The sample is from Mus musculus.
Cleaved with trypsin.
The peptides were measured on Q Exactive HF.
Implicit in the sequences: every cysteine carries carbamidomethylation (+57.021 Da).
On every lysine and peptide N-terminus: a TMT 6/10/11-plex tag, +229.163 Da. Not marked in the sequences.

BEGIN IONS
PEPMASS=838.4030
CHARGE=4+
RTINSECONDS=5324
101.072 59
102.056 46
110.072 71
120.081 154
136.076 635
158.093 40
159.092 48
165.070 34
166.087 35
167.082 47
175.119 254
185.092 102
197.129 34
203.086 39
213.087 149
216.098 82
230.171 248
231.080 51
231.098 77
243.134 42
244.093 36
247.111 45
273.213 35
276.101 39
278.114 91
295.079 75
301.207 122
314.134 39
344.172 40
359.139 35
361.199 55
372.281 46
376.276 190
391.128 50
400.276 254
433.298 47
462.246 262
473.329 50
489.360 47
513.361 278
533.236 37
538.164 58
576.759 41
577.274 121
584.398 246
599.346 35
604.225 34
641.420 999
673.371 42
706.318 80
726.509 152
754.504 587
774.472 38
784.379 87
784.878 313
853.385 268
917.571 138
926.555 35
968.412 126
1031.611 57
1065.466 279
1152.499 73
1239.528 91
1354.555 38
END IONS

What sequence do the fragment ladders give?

From precursor m/z 838.4030 and charge 4+, the neutral mass comes to 3349.583 Da.

Here is the y series, read from the C-terminus and starting from water plus a proton (19.018):
y1 175.119: +156.101 = R
y2 361.199: +186.080 = W
y3 462.246: +101.047 = T
y4 577.274: +115.028 = D
y5 706.318: +129.044 = E
y6 853.385: +147.067 = F
y7 968.412: +115.027 = D
y8 1065.466: +97.054 = P
y9 1152.499: +87.033 = S
y10 1239.528: +87.029 = S
y11 1354.555: +115.027 = D
The whole peptide (MH+) lies 1996.04 above the last y ion, matching an unassigned stretch

b series, read from the N-terminus, starting from a proton (1.007):
b1 301.207: +300.200 = A with the terminal +229.16
b2 400.276: +99.069 = V
b3 513.361: +113.085 = L/I
b4 584.398: +71.037 = A
b5 641.420: +57.022 = G
b6 754.504: +113.084 = L/I
b7 917.571: +163.067 = Y
b8 1031.611: +114.040 = N

The complement of y 1354.555 lies 965.43 from b 1031.611: an unassigned stretch

Result: AVLAGLYN[gap 965.43]DSSPDFEDTWR, incomplete where a mass is shown. Leu and Ile weigh the same, so both are written L.

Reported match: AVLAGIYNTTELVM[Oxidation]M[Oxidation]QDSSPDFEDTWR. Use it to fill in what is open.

965.43 = TTELVM[Oxidation]M[Oxidation]Q (calculated 965.420)
The whole peptide comes to 3349.569 Da, against 3349.583 measured.

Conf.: confident
Marked peaks: y1 at 175.119, y2 at 361.199, y3 at 462.246, y4 at 577.274, y5 at 706.318, y6 at 853.385, y7 at 968.412, y8 at 1065.466, y8++ at 533.236, y9 at 1152.499, y10 at 1239.528, y11 at 1354.555, b1 at 301.207, b2 at 400.276, b3 at 513.361, b4 at 584.398, b5 at 641.420, b6 at 754.504, b7 at 917.571, b8 at 1031.611, y1-NH3 at 158.093, y2-NH3 at 344.172, a1 at 273.213, a2 at 372.281, a6 at 726.509, internal-SP-H2O at 167.082, internal-SP at 185.092, internal-PD at 213.087, internal-NT at 216.098, internal-TE at 231.098, internal-EL at 243.134, internal-QD at 244.093, internal-VM[Oxidation] at 247.111, internal-M[Oxidation]Q at 276.101, internal-YN at 278.114, internal-M[Oxidation]M[Oxidation] at 295.079, internal-M[Oxidation]QD at 391.128, internal-M[Oxidation]M[Oxidation]QD at 538.164, internal-PDFED at 604.225, immonium Q at 101.072, immonium E at 102.056, immonium F at 120.081, immonium Y at 136.076, immonium W at 159.092, whole tag at 230.171